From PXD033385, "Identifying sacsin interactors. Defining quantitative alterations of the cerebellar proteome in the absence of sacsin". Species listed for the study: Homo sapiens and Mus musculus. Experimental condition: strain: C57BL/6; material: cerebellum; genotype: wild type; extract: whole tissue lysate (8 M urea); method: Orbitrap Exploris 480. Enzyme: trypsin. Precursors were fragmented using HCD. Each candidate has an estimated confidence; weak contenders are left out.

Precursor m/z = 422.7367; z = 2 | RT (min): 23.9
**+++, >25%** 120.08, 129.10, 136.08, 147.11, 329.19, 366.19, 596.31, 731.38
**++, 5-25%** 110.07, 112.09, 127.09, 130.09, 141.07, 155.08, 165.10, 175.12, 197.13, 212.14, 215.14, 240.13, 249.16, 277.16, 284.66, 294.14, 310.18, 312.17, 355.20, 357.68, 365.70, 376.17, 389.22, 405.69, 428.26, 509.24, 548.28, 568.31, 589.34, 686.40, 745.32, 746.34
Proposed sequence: LYS[Dehydrated]AVPGR
ID confidence: 90%
Share of listed intensity explained: 56%
Backbone bonds with an ion: 5 of 7
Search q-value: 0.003
Neutral mass: 843.459 Da
Ion assignments: 175.12 y1 +R | 329.19 y3 +PG | 428.26 y4 +V | 568.31 y6 +S[Dehydrated]A | 284.66 y6^2 | 731.38 y7 +Y | 366.19 y7^2 | 277.16 b2 +LY | 312.17 y3-NH3 | 357.68 y7-NH3^2 | 249.16 a2 | 127.09 internal PG-CO | 141.07 internal S[Dehydrated]A | 155.08 internal PG | 197.13 internal VP | 240.13 internal S[Dehydrated]AV | 112.09 immonium R-NH3 | 136.08 immonium Y